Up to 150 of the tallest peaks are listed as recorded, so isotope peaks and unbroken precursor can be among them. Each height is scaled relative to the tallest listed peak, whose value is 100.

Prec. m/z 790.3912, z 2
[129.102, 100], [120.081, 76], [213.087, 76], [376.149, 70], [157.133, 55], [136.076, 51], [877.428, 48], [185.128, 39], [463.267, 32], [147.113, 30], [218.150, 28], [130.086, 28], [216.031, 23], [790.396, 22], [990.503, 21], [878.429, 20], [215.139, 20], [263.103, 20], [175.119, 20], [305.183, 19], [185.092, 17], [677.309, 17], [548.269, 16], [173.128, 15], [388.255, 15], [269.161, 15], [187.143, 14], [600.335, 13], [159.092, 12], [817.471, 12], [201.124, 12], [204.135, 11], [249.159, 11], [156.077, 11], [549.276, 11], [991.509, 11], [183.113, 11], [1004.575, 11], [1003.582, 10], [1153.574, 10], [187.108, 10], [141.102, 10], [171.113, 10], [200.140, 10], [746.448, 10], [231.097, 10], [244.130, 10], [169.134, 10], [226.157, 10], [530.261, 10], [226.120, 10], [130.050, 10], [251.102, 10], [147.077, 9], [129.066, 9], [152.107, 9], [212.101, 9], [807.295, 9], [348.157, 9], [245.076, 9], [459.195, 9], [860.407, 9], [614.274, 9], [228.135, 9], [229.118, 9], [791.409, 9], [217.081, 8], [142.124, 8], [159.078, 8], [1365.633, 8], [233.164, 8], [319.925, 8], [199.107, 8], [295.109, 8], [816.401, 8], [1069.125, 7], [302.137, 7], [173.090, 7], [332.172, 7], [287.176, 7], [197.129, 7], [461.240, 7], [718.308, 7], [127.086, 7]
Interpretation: LTPDYISIENETGK (prob. 90%)
Modifications: none
Precursor mass error: -6.2 ppm
Bond coverage: 9 of 13
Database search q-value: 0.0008
Stretches of unproven order: L1-T2, P3-D4, S7-I8, N10-E11
Peak labels: 129.102 -> y1-18; 130.086 -> y1-17; 136.076 -> imm Y; 147.113 -> y1; 187.108 -> y2-17; 187.143 -> a2; 197.129 -> b2-18; 204.135 -> y2; 215.139 -> b2; 287.176 -> y3-18; 305.183 -> y3; 376.149 -> int PDY; 530.261 -> y5-18; 548.269 -> y5; 549.276 -> y5+i; 677.309 -> y6; 790.396 -> precursor^2; 860.407 -> y8-17; 877.428 -> y8; 878.429 -> y8+i; 990.503 -> y9; 991.509 -> y9+i; 1153.574 -> y10

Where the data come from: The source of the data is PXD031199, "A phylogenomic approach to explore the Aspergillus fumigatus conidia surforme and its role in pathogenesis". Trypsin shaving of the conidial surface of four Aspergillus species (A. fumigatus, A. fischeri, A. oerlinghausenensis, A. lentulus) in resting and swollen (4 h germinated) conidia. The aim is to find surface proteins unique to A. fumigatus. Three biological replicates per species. Sample details: material: conidial surface peptides (trypsin shaving); medium: potato dextrose agar. The digesting enzyme was trypsin. Acquired on Q Exactive HF.